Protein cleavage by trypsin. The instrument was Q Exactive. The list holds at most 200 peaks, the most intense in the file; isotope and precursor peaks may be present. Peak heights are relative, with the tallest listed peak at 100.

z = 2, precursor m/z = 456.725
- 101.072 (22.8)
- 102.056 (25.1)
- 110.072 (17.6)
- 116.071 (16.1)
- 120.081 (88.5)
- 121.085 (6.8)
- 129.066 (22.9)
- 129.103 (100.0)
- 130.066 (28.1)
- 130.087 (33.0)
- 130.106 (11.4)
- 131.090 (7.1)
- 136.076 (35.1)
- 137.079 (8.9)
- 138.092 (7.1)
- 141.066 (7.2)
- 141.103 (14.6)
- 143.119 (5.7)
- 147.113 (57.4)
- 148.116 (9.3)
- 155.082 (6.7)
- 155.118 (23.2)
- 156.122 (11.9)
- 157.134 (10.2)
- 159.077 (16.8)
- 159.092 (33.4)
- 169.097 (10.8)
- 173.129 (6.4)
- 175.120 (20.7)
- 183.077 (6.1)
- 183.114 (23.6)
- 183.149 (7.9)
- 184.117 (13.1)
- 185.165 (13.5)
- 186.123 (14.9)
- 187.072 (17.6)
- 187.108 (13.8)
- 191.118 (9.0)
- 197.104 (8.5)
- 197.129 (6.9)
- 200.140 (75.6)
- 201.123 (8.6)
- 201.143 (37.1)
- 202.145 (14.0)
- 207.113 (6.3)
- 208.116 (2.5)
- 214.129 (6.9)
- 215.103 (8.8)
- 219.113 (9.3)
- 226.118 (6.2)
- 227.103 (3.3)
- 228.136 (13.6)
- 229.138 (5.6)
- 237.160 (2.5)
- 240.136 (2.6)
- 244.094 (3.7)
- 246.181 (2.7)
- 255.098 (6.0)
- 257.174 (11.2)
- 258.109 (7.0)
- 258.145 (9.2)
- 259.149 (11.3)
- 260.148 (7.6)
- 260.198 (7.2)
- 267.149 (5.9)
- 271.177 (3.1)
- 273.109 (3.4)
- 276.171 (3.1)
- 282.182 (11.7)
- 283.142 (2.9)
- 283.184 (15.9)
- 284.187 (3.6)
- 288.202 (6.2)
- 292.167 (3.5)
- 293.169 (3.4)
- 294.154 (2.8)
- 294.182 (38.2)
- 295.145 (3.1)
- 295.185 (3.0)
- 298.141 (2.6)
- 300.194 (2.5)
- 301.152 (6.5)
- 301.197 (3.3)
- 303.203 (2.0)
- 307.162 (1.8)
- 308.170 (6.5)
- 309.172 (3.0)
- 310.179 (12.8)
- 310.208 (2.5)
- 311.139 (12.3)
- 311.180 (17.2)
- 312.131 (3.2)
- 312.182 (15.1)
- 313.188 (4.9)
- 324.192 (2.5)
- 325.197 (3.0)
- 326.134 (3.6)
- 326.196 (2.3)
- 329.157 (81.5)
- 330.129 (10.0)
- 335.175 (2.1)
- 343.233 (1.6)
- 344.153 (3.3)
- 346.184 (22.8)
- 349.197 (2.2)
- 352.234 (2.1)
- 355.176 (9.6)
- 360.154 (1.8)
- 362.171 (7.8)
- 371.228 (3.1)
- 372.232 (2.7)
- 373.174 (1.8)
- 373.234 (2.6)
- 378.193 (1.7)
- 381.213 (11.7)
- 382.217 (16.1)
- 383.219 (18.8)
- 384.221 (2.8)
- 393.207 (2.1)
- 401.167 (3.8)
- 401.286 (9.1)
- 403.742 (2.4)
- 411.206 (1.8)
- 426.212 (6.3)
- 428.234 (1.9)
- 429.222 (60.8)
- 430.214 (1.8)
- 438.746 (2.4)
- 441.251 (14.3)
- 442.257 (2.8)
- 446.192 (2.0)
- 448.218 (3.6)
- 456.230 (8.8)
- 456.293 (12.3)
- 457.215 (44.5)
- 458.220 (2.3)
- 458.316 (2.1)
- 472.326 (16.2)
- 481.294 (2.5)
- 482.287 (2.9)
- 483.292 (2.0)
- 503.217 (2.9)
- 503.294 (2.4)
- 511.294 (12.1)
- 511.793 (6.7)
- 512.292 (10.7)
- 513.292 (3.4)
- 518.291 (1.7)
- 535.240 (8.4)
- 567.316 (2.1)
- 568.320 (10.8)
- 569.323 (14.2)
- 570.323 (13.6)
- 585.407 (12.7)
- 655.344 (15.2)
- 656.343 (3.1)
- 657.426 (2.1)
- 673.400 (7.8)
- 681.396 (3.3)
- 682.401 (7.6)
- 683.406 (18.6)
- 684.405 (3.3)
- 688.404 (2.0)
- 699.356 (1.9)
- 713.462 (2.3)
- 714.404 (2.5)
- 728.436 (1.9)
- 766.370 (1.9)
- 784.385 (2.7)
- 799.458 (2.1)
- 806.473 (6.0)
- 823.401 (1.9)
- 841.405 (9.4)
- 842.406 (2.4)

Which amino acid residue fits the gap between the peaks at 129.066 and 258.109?
The step is 129.043; glutamate (E) has residue mass 129.043 and matches it.

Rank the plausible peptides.
AGEE(me)AFFK - highly likely

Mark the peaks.
- 129.103: y1-H2O
- 120.081: immonium F
- 147.113: y1
- 294.182: y2
- 130.087: y1-NH3
- 102.056: immonium E
- 129.066: b2
- 101.072: a2
- 655.344: y5
- 441.251: y3
- 130.106: y1-H2O iso1
- 330.129: int(GEE(me))
- 841.405: y7
- 148.116: y1 iso1
- 362.171: int(E(me)AF)
- 131.090: y1-NH3 iso1
- 258.109: b3
- 121.085: immonium F iso1
- 401.167: b4
- 448.218: prec-NH3++
- 656.343: y5 iso1
- 276.171: y2-H2O
- 295.185: y2 iso1
- 442.257: y3 iso1
- 784.385: y6
- 842.406: y7 iso1
- 823.401: y7-H2O
- 373.174: a4

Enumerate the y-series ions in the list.
y1, y2, y3, y5, y6 and y7.

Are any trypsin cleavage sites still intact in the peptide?
There are none.